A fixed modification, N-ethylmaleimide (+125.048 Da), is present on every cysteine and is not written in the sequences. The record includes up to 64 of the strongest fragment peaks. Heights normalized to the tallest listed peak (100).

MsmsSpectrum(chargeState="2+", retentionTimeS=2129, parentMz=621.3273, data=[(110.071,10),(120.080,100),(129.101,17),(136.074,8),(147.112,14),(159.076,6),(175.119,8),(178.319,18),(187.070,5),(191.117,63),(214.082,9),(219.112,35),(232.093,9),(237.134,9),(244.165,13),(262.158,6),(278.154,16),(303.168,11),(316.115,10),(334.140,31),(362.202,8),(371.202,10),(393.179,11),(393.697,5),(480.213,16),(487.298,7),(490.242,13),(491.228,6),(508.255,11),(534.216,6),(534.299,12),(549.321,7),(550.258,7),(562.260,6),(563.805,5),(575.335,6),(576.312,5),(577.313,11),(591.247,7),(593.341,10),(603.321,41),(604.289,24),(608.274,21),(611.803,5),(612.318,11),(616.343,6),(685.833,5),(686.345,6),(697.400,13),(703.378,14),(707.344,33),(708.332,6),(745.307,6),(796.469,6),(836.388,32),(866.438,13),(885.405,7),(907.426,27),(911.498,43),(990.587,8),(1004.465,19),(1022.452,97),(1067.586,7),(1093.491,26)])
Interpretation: SSGVDVNVISHK
Posterior probability: 90%
Modified residues: none | Elemental formula: C52H88N16O19 | Explained intensity: 15% | Cleavages seen: 7 of 11 | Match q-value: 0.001
Peak assignments: 147.112 y1; 371.202 y3; 697.400 y6; 796.469 y7; 911.498 y8; 1067.586 y10; 534.299 y10++; 232.093 b3; 129.101 y1-H2O; 214.082 b3-H2O; 612.318 parent-H2O++; 110.071 imm. H
Likely also present: FADAEVQSDMK (2+), giving 219.112 b2; 278.154 y2; 334.140 b3; 393.179 y3; 480.213 y4; 534.216 b5; 608.274 y5; 707.344 y6; 836.388 y7; 907.426 y8; 1022.452 y9; 1093.491 y10

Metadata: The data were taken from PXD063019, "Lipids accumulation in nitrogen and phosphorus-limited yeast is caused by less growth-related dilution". The study's record names Yarrowia lipolytica and Rhodotorula toruloides. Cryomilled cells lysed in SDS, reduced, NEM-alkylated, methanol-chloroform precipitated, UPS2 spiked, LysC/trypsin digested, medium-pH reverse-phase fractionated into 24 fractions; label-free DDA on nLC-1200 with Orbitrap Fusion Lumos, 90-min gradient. Sample details: strain: IFO0880; material: cells; method: label-free data-dependent acquisition, Orbitrap Fusion Lumos. Protease: trypsin. The peptide ions were fragmented by HCD.